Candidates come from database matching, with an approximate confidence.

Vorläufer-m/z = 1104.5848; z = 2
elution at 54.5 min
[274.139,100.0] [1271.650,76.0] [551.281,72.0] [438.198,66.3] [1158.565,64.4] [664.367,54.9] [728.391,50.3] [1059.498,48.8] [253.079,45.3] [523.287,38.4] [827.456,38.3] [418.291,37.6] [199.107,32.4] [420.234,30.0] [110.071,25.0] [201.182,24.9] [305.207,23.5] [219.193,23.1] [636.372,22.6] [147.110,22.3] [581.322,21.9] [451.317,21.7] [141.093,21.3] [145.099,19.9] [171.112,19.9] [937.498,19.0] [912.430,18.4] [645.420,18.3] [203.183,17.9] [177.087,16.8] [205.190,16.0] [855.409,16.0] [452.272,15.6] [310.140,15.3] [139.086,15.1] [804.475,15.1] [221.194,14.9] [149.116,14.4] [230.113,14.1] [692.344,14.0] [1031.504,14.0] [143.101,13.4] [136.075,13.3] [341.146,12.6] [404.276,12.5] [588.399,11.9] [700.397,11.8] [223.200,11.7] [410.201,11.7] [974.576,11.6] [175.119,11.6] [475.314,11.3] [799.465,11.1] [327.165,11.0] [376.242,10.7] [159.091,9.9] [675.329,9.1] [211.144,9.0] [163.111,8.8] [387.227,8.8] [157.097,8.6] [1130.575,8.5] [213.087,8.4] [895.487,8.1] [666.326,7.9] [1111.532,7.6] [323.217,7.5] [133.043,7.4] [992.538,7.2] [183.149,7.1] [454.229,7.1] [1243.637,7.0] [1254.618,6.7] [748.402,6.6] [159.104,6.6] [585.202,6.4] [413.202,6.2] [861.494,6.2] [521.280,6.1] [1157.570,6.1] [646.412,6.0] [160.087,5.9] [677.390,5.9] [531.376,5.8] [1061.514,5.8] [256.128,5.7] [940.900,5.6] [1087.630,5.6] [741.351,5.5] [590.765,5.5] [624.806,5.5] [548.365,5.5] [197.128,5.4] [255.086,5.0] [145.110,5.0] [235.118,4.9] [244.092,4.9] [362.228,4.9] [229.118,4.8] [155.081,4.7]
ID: [iTRAQ8plex]-DTGNYGFVLPPDQIIPTG [firm, 99%]
Cleavages seen: 11 of 17 | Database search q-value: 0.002 | Protein: Carboxypeptidase B (C7M84_024973, A0A3R7SYN4) | Location: 191-208 | Peptide ends: one end was not made by the enzyme | Residues the ladder does not order: G3-N4, P10-I14, T17-G18
Fragment matches: Y immonium at 136.075 | y2+ at 177.087 | y3-H2O+ at 256.128 | y3+ at 274.139 | int. PPD at 310.140 | int. PDQ at 341.146 | y4+ at 387.227 | b1+ at 420.234 | int. PPDQ at 438.198 | int. PDQI at 454.229 | b2+ at 521.280 | int. PPDQI at 551.281 | int. PPDQII at 664.367 | b4-NH3+ at 675.329 | b4+ at 692.344 | b5+ at 855.409 | b6+ at 912.430 | y9+ at 937.498 | a7+ at 1031.504 | b7+ at 1059.498 | a8+ at 1130.575 | b8+ at 1158.565 | b9-NH3+ at 1254.618 | b9+ at 1271.650

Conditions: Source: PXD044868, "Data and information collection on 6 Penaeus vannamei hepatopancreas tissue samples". Source species: Penaeus vannamei. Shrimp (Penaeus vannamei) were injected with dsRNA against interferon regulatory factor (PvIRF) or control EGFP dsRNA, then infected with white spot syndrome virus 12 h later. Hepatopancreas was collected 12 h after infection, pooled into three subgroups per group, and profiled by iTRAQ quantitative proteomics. The sample: material: hepatopancreas; treatment: white spot syndrome virus infection; time: 12 h post infection. Digested with trypsin. Instrument of acquisition: Q Exactive HF.